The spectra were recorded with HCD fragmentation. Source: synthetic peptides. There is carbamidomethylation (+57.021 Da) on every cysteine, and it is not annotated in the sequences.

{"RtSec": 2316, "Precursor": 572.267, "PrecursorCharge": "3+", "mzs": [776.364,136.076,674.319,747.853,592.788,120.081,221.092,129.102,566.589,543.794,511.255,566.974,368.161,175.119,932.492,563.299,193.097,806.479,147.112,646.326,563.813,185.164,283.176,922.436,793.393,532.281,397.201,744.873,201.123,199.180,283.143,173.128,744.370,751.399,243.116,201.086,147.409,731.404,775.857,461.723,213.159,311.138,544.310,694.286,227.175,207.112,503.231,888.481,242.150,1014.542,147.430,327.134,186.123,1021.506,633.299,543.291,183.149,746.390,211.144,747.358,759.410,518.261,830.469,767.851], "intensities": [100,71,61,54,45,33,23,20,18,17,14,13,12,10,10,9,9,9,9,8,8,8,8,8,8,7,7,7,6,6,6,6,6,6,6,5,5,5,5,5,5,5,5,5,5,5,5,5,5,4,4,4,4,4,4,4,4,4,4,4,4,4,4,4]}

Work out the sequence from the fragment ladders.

Precursor m/z = 572.267, charge = 3+, neutral mass = 1713.779 Da.

y series, reading in from the C-terminus, initial value water plus a proton (19.018):
y1 147.112: +128.094 = K
y(n) 532.281: +385.169 = a gap, left open
y(n) 646.326: +114.045 = N
y(n) 793.393: +147.067 = F
y(n) 922.436: +129.043 = E
y(n) 1021.506: +99.070 = V
Last y ion to MH+: 693.28 = a gap, left open

Reading from the N-terminal end, the b series starts at a proton (1.007):
b2 221.092: +220.085 = a gap, perhaps G + Y
b3 368.161: +147.069 = F
b5 694.286: +326.125 = maybe Y + Y

Reading, N- to C-terminus: <220.085>F<326.125>VEFN<385.169>K (unresolved stretches are given as masses).

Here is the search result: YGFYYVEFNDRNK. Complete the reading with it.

220.085: YG, 220.085 by calculation
326.125: YY, 326.127 by calculation
385.169: DRN, 385.171 by calculation
Calculated mass 1713.779 Da; observed 1713.779 Da.

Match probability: 99%
Ion assignments: 120.08 = imm F, 129.10 = y1-H2O, 136.08 = imm Y, 147.11 = y1, 193.10 = a2, 221.09 = b2, 283.14 = internal-FY-CO, 311.14 = internal-FY, 327.13 = internal-YY, 368.16 = b3, 397.20 = y6 2+, 461.72 = y7 2+, 511.26 = y8 2+, 532.28 = y4, 566.59 = parent-NH3 3+, 592.79 = y9 2+, 646.33 = y5, 674.32 = y10 2+, 694.29 = b5, 747.85 = y11 2+, 767.85 = y12-NH3 2+, 776.36 = y12 2+, 793.39 = y6, 922.44 = y7, 1021.51 = y8